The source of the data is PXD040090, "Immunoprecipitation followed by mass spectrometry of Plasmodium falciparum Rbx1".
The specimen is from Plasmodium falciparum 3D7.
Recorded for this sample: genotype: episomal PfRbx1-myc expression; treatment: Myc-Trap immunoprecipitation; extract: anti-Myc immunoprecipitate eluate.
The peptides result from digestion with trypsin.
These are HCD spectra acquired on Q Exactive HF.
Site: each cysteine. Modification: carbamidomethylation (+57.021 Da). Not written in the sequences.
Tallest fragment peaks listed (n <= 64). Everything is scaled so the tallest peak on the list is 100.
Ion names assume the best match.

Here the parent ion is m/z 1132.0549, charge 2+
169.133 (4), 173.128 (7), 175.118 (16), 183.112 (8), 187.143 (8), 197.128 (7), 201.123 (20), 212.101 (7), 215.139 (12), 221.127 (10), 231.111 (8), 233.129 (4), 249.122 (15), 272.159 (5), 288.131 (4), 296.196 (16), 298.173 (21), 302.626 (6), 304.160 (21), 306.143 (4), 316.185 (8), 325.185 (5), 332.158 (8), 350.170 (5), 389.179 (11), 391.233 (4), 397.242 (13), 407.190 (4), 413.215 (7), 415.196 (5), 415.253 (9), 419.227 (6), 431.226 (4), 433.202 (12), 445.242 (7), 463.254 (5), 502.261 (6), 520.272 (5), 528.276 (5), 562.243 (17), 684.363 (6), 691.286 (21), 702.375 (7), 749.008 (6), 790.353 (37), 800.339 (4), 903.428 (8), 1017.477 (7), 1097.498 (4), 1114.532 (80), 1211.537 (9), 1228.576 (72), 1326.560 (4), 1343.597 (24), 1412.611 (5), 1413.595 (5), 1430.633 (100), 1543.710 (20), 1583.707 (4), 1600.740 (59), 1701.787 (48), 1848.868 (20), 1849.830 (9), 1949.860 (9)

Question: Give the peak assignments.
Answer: 175.12 [y1 +R], 304.16 [y2 +E], 433.20 [y3 +E], 562.24 [y4 +E], 691.29 [y5 +E], 790.35 [y6 +V], 1017.48 [y8 +NI], 1114.53 [y9 +P], 1228.58 [y10 +N], 1343.60 [y11 +D], 1430.63 [y12 +S], 1543.71 [y13 +I], 1600.74 [y14 +G], 1701.79 [y15 +T], 1848.87 [y16 +F], 201.12 [b2 +VT], 415.25 [b4 +LT], 415.20 [y3-H2O], 1097.50 [y9-NH3], 1412.61 [y12-H2O], 1413.60 [y12-NH3], 1583.71 [y14-NH3], 183.11 [b2-H2O], 296.20 [b3-H2O], 397.24 [b4-H2O], 702.38 [b7-H2O], 173.13 [a2], 187.14 [int TL-CO], 197.13 [int TL-H2O], 212.10 [int NP], 215.14 [int TL], 221.13 [int TF-CO], 231.11 [int TF-H2O], 249.12 [int TF], 272.16 [int TGI], 288.13 [int FTG-H2O], 298.17 [int TLT-H2O], 306.14 [int FTG], 316.19 [int TLT], 325.19 [int PNI], 332.16 [int TFT-H2O], 350.17 [int TFT], 407.19 [int TFTG], 419.23 [int FTGI], 463.25 [int TLTF]

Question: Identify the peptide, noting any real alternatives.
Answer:
#1 VTLTFTGISDNPNIVEEEER (firm, 99%)